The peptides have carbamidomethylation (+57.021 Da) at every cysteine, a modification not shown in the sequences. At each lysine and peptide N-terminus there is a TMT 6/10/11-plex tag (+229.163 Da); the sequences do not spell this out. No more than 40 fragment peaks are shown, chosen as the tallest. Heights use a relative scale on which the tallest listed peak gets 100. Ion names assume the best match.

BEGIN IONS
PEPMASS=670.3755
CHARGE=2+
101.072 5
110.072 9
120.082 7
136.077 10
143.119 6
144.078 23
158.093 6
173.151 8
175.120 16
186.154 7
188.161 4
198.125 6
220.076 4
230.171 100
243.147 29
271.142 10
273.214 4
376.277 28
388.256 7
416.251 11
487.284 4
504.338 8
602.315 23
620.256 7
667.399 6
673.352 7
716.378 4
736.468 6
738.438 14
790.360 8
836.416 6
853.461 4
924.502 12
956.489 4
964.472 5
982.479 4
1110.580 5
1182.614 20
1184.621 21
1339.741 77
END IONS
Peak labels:
* 376.277 = y_1 +K
* 504.338 = y_2 +Q
* 667.399 = y_3 +Y
* 738.438 = y_4 +A
* 853.461 = y_5 +D
* 924.502 = y_6 +A
* 416.251 = b_1 +W
* 487.284 = b_2 +A
* 602.315 = b_3 +D
* 673.352 = b_4 +A
* 836.416 = b_5 +Y
* 964.472 = b_6 +Q
* 388.256 = a_1
* 1339.741 = parent
* 101.072 = imm Q
* 136.077 = imm Y
* 230.171 = intact tag
Leading candidate: WADAYQK
Match probability: 99%
Theoretical neutral mass: 1338.7338 Da; Protein's organism: Cupriavidus necator; Measured neutral mass: 1338.736 Da; Order not shown by the fragments: none

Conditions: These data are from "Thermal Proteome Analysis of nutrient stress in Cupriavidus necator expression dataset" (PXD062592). The specimen is from Cupriavidus necator H16. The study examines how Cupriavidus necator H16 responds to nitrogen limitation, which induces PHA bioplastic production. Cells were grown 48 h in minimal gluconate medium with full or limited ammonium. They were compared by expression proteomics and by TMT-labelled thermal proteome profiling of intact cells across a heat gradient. Protease used: trypsin. The data come from Q Exactive. Fragment peaks have been charge-reduced to 1+ wherever their charge could be determined.